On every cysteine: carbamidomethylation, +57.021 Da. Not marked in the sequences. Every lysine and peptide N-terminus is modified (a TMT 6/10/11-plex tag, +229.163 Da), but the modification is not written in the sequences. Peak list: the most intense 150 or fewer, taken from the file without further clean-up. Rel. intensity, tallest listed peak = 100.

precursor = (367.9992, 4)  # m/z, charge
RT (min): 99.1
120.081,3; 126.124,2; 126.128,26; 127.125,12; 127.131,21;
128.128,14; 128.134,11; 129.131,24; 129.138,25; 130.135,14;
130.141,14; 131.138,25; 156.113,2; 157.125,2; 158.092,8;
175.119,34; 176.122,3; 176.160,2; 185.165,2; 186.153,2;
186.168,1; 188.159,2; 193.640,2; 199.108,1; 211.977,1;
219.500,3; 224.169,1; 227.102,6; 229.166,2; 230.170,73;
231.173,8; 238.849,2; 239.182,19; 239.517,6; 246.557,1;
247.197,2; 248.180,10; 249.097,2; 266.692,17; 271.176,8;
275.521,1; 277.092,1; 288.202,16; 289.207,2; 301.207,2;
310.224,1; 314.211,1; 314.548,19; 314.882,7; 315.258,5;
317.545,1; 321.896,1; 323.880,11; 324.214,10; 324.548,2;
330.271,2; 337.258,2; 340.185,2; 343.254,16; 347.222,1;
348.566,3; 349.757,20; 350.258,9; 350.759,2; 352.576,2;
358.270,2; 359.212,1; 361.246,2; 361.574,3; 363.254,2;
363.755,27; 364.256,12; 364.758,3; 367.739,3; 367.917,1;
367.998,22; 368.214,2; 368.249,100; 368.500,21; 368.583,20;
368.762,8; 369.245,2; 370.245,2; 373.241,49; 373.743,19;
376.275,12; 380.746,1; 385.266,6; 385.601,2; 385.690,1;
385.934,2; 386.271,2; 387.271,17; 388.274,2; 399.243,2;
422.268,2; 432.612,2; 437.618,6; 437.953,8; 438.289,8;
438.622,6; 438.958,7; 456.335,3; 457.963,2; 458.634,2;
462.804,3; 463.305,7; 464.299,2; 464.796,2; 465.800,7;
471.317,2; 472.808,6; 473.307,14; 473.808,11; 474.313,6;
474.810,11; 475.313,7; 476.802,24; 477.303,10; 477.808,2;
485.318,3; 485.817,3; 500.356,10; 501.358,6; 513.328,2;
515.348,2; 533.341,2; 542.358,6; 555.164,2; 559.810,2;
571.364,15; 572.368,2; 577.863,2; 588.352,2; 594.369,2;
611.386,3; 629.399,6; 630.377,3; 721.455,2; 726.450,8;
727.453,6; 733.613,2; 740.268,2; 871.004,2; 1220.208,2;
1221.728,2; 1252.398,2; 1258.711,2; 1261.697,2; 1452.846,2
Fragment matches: tag reporter (126.124), tag reporter (126.128), tag reporter (127.125), tag reporter (127.131), tag reporter (128.128), tag reporter (128.134), tag reporter (129.131), tag reporter (129.138), tag reporter (130.135), tag reporter (130.141), tag reporter (131.138), y1-17 (158.092), y1 (175.119), y1+i (176.122), b1^2 (193.640), tag ion (230.170), tag ion+i (231.173), y2-17 (271.176), y2 (288.202), y2+i (289.207), b4^3 (323.880), b4^3+i (324.214), b4^3+2i (324.548), int PEL (340.185), b5^3 (361.574), b2-17^2 (363.755), b2-17^2+i (364.256), b2-17^2+2i (364.758), precursor^4 (367.998), y3 (387.271), y3+i (388.274), b4-17^2 (476.802), b4-17^2+i (477.303), b4-17^2+2i (477.808), b4^2 (485.318), b4^2+i (485.817), y4 (500.356), y4+i (501.358), b5-17^2 (533.341), y7^2 (542.358), y5-18 (611.386), y5 (629.399), y6 (726.450), y6+i (727.453)
Call: RKPELVLR
Certainty: confident
Alternatives: none found
Modified residues: only the fixed ones
Calculated monoisotopic mass: 1467.9655 Da
Intensity explained: 46%
Bond coverage: 7 of 7
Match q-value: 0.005
Precursor neutral mass: 1467.968 Da
Order taken from the database: none

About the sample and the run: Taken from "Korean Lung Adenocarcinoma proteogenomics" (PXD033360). Species of origin: Homo sapiens. Proteins were cut into peptides with trypsin. Fragmentation: HCD; instrument: Q Exactive.